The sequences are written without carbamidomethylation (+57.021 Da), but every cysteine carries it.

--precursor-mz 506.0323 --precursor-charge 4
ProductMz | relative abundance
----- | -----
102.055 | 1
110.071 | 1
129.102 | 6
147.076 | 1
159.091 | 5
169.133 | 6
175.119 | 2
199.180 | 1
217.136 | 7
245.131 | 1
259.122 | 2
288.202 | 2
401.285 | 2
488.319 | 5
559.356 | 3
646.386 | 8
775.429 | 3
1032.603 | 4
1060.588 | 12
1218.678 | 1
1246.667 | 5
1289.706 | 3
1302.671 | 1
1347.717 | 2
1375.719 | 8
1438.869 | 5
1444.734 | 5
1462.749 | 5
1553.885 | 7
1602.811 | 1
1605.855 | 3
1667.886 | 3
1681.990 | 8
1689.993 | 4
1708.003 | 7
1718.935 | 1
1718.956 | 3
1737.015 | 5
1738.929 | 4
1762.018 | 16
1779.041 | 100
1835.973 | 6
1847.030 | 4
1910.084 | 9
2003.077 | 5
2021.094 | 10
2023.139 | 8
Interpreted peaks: y1+ (175.119), y2+ (288.202), y3+ (401.285), y4+ (488.319), y5+ (559.356), y6+ (646.386), y7+ (775.429), y13+ (1605.855), y14+ (1718.935), y15+ (1847.030), b9+ (1060.588), b10+ (1246.667), b11+ (1375.719), b12+ (1462.749), b12-H2O+ (1444.734), b14-H2O+ (1602.811), a2+ (147.076), a9+ (1032.603), a10+ (1218.678), a11+ (1347.717), precursor+ (2021.094), immonium E (102.055), immonium H (110.071), immonium W (159.091)
Peptide: SSKITHRIHWESASLLR
P(correct): 99%
PTMs: none
Molecular formula: C89H145N29O25
Calculated mass: 2020.0966 Da
Error: +1.7 ppm
Explained intensity: 31%
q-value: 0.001
Source protein: Complement C3 (C3, P01024)
Residues: 1304-1320
Order not fixed by the main ion series: T5-H9

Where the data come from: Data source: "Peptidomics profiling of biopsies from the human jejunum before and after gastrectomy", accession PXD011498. Organism(s): Homo sapiens. Sample details: material: jejunum biopsy tissue; extract: peptides, guanidine HCl homogenate, acetonitrile precipitation, HLB solid phase extraction, reduced and alkylated. The peptides were measured without protease digestion. The instrument was Q Exactive.